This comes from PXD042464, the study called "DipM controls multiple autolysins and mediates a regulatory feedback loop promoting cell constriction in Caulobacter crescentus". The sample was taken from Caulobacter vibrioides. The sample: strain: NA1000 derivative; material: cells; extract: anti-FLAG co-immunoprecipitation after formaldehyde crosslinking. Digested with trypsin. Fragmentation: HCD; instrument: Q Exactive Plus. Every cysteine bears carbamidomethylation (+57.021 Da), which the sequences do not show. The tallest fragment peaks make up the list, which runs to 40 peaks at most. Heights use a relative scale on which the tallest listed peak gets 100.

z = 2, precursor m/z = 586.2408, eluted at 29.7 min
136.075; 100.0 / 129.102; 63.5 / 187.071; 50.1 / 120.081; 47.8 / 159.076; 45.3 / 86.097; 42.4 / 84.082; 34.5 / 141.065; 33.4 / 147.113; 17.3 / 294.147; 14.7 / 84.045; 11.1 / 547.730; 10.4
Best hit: ADGDFDAWM(ox)K
How sure: 0.90
Mods: oxidation on M9
Calculated mass: 1170.4652 Da
Mass error: +1.6 ppm
Bond coverage: 3 of 9
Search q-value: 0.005
From protein: Carbamoyl phosphate synthase small chain (carA, Q9A4J7)
Protein positions: 104-113
Neutral mass: 1170.467 Da
Annotation: 129.10: y1-H2O | 187.07: b2 | 120.08: immonium F | 159.08: a2 | 84.08: immonium K-NH3 | 147.11: y1 | 294.15: y2